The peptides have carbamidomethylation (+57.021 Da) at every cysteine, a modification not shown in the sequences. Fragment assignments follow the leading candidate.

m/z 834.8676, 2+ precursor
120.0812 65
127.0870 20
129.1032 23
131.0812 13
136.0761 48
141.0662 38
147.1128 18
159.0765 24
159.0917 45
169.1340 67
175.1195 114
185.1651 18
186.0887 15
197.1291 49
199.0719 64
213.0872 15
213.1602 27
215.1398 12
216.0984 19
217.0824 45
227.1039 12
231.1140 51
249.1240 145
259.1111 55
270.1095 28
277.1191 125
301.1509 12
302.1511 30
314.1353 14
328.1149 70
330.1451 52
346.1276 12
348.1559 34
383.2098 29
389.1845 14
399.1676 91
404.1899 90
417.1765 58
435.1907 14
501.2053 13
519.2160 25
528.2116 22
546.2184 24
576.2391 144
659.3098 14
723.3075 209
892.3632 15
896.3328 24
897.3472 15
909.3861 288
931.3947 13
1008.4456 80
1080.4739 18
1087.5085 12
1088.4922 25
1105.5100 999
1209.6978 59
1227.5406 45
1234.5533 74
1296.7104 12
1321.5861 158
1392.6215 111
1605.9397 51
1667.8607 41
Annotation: [(175.1195, "y1 +R"), (404.1899, "y3 +ND"), (519.2160, "y4 +D"), (576.2391, "y5 +G"), (723.3075, "y6 +F"), (909.3861, "y7 +W"), (1105.5100, "y9 +PV"), (1234.5533, "y10 +E"), (1321.5861, "y11 +S"), (1392.6215, "y12 +A"), (277.1191, "b2 +EF"), (348.1559, "b3 +A"), (435.1907, "b4 +S"), (501.2053, "y4-H2O"), (892.3632, "y7-NH3"), (1087.5085, "y9-H2O"), (1088.4922, "y9-NH3"), (259.1111, "b2-H2O"), (330.1451, "b3-H2O"), (417.1765, "b4-H2O"), (546.2184, "b5-H2O"), (249.1240, "a2"), (131.0812, "internal AS-CO"), (141.0662, "internal AS-H2O"), (159.0765, "internal AS"), (169.1340, "internal PV-CO"), (197.1291, "internal PV"), (199.0719, "internal SE-H2O"), (217.0824, "internal SE"), (227.1039, "internal EP"), (314.1353, "internal SEP"), (383.2098, "internal PVW"), (120.0812, "imm F"), (159.0917, "imm W")]
Matches: {"EFASEPVWFGDNDR": 0.99}
Modified residues: none | Chemical formula: C75H101N19O25 | Calculated mass: 1667.7216 Da | Explained intensity: 78% | Bonds covered: 10 of 13 | Neutral mass: 1667.721 Da

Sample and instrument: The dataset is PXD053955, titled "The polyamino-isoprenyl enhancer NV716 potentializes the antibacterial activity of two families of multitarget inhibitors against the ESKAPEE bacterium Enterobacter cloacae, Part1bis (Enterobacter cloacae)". Source species: Enterobacter cloacae. Conditions of this sample: strain: ATCC 23355; material: cell lysate; extract: streptavidin enrichment of click-labelled proteins. Peptides were generated by digestion with trypsin. Spectrometer: Q Exactive Plus. Processing: isotope clusters collapsed and converted to charge 1; other peaks left as measured.